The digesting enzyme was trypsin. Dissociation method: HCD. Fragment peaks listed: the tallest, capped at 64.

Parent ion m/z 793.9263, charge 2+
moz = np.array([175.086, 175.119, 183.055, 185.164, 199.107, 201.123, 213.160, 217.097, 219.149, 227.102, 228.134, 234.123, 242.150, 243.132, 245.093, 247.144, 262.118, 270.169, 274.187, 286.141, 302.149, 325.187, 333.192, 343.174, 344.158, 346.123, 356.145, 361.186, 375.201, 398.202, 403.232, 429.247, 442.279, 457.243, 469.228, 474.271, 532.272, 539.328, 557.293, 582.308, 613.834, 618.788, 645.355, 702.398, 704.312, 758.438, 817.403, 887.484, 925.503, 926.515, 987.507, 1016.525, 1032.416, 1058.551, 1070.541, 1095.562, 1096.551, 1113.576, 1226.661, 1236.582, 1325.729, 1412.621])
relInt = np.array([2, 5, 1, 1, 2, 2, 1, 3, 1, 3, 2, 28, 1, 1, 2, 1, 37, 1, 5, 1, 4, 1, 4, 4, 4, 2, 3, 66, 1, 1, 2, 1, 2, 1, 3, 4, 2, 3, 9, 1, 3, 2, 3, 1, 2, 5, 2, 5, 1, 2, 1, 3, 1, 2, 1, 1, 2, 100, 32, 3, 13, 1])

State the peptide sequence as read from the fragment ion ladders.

Precursor record: m/z 793.9263 | charge 2+ | neutral mass 1585.838 Da.

y series, read from the C-terminus, starting from water plus a proton (19.018):
y1 175.119: +156.101 = R
y2 274.187: +99.068 = V
y3 403.232: +129.045 = E
y4 532.272: +129.040 = maybe E
y5 645.355: +113.083 = L/I
y6 758.438: +113.083 = L/I
y7 887.484: +129.046 = E
y8 1016.525: +129.041 = E
y9 1113.576: +97.051 = P
y10 1226.661: +113.085 = L/I
y11 1325.729: +99.068 = V
What is left from the last y ion to MH+: 261.12 = a gap, perhaps F + N

Series: b; read from: N-terminus; start: a proton (1.007):
b2 262.118: +261.111 = a gap, perhaps F + N
b3 361.186: +99.068 = V
b4 474.271: +113.085 = L/I

Sequence with mass gaps: [gap 261.111]VLPEELL[gap 129.040]EVR. L stands for leucine or isoleucine, which have the same mass.

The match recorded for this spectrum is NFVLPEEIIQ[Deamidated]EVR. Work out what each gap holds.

261.111 = NF (calculated 261.111)
129.040 = Q[Deamidated] (calculated 129.043)
Peptide mass: 1585.835 Da (calculated).

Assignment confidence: firm
Peak assignments: 175.119 = y1; 185.164 = VL-CO internal; 199.107 = PE-CO internal; 213.160 = VL internal; 219.149 = FV-CO internal; 227.102 = PE internal; 234.123 = a2; 243.132 = EI internal; 245.093 = b2-NH3; 247.144 = FV internal; 262.118 = b2; 274.187 = y2; 333.192 = a3; 343.174 = b3-H2O; 344.158 = b3-NH3; 356.145 = PEE internal; 361.186 = b3; 403.232 = y3; 457.243 = b4-NH3; 469.228 = LPEE internal; 474.271 = b4; 532.272 = y4; 557.293 = y9²⁺; 582.308 = PEEII internal; 613.834 = y10²⁺; 645.355 = y5; 758.438 = y6; 887.484 = y7; 1016.525 = y8; 1095.562 = y9-H2O; 1096.551 = y9-NH3; 1113.576 = y9; 1226.661 = y10; 1325.729 = y11